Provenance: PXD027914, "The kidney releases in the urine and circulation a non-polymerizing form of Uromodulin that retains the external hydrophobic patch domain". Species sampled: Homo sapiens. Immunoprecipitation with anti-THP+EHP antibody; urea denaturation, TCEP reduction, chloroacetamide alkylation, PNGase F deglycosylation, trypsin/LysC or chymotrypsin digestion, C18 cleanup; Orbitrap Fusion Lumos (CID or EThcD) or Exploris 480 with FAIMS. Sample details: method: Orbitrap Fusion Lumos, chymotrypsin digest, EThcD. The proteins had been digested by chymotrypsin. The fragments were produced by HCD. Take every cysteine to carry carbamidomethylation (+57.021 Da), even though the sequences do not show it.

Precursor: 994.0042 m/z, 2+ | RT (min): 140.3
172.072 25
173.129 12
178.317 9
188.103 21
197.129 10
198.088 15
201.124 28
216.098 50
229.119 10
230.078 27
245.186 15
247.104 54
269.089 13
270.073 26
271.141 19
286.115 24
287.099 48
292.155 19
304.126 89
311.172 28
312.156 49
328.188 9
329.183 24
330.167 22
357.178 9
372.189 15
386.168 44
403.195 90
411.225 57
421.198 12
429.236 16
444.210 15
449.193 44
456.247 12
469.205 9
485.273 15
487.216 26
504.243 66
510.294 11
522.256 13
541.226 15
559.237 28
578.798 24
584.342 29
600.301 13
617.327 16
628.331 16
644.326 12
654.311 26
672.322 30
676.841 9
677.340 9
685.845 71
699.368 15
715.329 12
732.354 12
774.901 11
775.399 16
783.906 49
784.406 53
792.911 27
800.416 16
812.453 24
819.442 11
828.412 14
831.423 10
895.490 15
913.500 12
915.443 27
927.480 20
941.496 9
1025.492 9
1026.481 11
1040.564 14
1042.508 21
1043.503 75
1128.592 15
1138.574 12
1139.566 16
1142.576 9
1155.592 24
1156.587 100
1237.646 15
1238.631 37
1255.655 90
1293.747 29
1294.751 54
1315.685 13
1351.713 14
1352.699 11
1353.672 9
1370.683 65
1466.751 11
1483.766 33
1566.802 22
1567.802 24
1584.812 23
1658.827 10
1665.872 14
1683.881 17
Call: NTIDDLKDQIVDLTVGNN
Estimated confidence: 99%
PTMs: none | Chemical formula: C83H139N23O33 | Intensity explained: 78% | Bonds covered: 15 of 17 | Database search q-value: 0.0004 | Protein match: Keratin, type I cytoskeletal 9 (KRT9, P35527) | Protein's organism: Homo sapiens | Precursor neutral mass: 1985.994 Da | Order not shown by the fragments: N1-T2
Annotation: 172.07 int GN | 173.13 int TV-CO | 188.10 a2 | 198.09 b2-H2O | 201.12 int TV | 216.10 b2 | 229.12 int ID | 230.08 y2-NH3 | 247.10 y2 | 271.14 int VGN | 286.12 y3-H2O | 287.10 y3-NH3 | 304.13 y3 | 311.17 b3-H2O | 312.16 b3-NH3 | 328.19 int IVD | 329.18 b3 | 330.17 int TID | 357.18 int DQI | 372.19 int KDQ | 386.17 y4-NH3 | 403.20 y4 | 429.24 int VDLT | 444.21 b4 | 456.25 int DQIV | 485.27 int LKDQ | 487.22 y5-NH3 | 504.24 y5 | 522.26 b9++ | 541.23 b5-H2O | 559.24 b5 | 578.80 b10++ | 600.30 y6-NH3 | 617.33 y6 | 628.33 b11++ | 644.33 a6 | 654.31 b6-H2O | 672.32 b6 | 676.84 b12-H2O++ | 677.34 b12-H2O++ isotope | 685.85 b12++ | 715.33 y7-NH3 | 732.35 y7 | 783.91 b14-H2O++ | 784.41 b14-H2O++ isotope | 792.91 b14++ | 800.42 b7 | 831.42 y8 | 915.44 b8 | 927.48 y9-NH3 | 1025.49 b9-H2O | 1026.48 b9-NH3 | 1043.50 b9 | 1128.59 a10 | 1138.57 b10-H2O | 1139.57 b10-NH3 | 1156.59 b10 | 1237.65 b11-H2O | 1238.63 b11-NH3 | 1255.66 b11 | 1315.69 y12 | 1370.68 b12 | 1466.75 b13-NH3 | 1483.77 b13 | 1566.80 b14-H2O | 1567.80 b14-NH3 | 1584.81 b14 | 1658.83 y15 | 1665.87 b15-H2O | 1683.88 b15